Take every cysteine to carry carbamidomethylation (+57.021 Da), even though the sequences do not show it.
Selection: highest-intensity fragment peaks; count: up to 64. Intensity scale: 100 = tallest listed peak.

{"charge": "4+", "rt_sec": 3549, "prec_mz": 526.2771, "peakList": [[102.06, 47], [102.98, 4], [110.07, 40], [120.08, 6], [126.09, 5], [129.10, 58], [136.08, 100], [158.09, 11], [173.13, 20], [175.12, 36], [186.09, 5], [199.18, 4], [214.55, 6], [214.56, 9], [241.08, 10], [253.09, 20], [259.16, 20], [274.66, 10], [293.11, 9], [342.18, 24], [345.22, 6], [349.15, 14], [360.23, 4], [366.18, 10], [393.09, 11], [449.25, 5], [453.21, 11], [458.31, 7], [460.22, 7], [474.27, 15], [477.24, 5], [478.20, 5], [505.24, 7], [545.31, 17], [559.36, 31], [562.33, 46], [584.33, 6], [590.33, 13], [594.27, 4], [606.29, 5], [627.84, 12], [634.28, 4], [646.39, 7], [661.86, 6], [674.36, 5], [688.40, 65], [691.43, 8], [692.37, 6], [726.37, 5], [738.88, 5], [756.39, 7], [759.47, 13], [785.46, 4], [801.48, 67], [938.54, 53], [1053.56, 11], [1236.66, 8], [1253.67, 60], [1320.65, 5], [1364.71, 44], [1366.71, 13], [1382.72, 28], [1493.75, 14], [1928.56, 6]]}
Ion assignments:
* 175.12 = y1
* 345.22 = y2
* 458.31 = y3
* 559.36 = y4
* 688.40 = y5
* 801.48 = y6
* 938.54 = y7
* 1053.56 = y8
* 1253.67 = y10
* 1382.72 = y11
* 756.39 = y12^2
* 590.33 = b5
* 158.09 = y1-NH3
* 1236.66 = y10-NH3
* 1364.71 = y11-H2O
* 1493.75 = y12-H2O
* 562.33 = a5
* 186.09 = int NA
* 253.09 = int DH
* 293.11 = int YE
* 349.15 = int NAY
* 366.18 = int LDH
* 453.21 = int SLDH
* 477.24 = int KNAY
* 478.20 = int NAYE
* 102.06 = E immonium
* 110.07 = H immonium
* 126.09 = K(ac)-NH3 immonium
* 136.08 = Y immonium
Sequences that fit:
  IKNAYEESLDHLETLK[Acetyl]R as its M+1 isotope [almost certain, 99%]
Modifications: acetylation on K16 | Molecular formula: C92H149N25O31 | Explained intensity: 69% | Bond coverage: 11 of 16 | Taxon: Mus musculus | Observed mass: 2101.079 Da (M+1 peak) | Stretches of unproven order: I1-Y5, S8-L9

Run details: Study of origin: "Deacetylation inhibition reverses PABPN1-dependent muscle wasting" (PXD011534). The sample originates from Mus musculus. The sample: genotype: PABPN1 knockdown (shRNA); extract: acetyl-lysine peptide enrichment. For digestion, trypsin was used. The mass spectrometer used for acquisition was Q Exactive.